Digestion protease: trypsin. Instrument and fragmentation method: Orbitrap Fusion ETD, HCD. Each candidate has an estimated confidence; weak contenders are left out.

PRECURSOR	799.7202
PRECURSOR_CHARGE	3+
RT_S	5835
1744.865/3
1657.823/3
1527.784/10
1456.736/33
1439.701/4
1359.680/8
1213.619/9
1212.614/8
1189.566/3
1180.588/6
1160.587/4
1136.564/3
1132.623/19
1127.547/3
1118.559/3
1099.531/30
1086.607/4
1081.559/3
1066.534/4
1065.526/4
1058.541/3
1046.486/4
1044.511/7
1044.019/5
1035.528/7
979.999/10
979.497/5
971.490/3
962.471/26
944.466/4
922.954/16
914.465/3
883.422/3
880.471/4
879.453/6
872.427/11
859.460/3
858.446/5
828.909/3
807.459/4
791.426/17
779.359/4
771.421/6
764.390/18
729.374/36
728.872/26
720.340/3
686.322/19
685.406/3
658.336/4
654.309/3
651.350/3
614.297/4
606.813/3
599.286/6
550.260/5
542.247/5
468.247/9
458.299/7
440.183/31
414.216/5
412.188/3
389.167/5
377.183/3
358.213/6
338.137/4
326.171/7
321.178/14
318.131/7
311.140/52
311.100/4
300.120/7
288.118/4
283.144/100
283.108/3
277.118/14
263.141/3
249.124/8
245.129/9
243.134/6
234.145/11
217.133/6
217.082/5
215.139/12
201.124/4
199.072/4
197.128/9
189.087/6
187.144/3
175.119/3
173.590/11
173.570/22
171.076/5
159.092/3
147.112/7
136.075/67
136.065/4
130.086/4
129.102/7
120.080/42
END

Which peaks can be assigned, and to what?
120.080 is imm(F), 129.102 is y1-18, 130.086 is y1-17, 136.075 is imm(Y), 147.112 is y1, 171.076 is internal-TS-18, 187.144 is internal-IT-28, 189.087 is internal-TS, 197.128 is internal-IT-18, 199.072 is internal-SE-18, 201.124 is internal-LS, 215.139 is internal-IT, 217.082 is internal-SE, 217.133 is internal-PF-28, 234.145 is y2, 243.134 is internal-EI, 245.129 is internal-PF, 249.124 is internal-FE-28, 277.118 is internal-FE, 283.144 is a2, 288.118 is internal-SEA, 300.120 is internal-TSE-18, 311.140 is b2, 318.131 is internal-TSE, 321.178 is y3, 358.213 is internal-PFL, 389.167 is internal-TSEA, 412.188 is a3, 414.216 is internal-LHY, 440.183 is b3, 468.247 is y4, 550.260 is y9^2+, 599.286 is y5, 606.813 is y10^2+, 654.309 is b5, 658.336 is internal-PFLHY, 686.322 is y6, 728.872 is y12^2+, 729.374 is y12^2+ iso1, 764.390 is y13^2+, 771.421 is internal-PFLHYL, 828.909 is y14^2+, 872.427 is y15^2+, 922.954 is y16^2+, 944.466 is y8-18, 962.471 is y8, 979.497 is y17^2+, 979.999 is y17^2+ iso1, 1044.019 is y18^2+, 1044.511 is y18^2+ iso1, 1099.531 is y9, 1212.614 is y10, 1213.619 is y10 iso1, 1359.680 is y11, 1439.701 is y12-17, 1456.736 is y12, 1527.784 is y13

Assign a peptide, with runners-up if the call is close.
YFEITSEAPFLHYLSMFSSK
Assignment confidence: very high

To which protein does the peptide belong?
Coronin-1A (Coro1a, O89053), residues 294 to 313.

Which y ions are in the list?
y1, y2, y3, y4, y5, y6, y8, y9, y10, y11, y12, y13, y14, y15, y16, y17 and y18.

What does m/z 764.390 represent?
m/z 764.390, ion y13^2+, the last 13 residues (APFLHYLSMFSSK), charge 2+.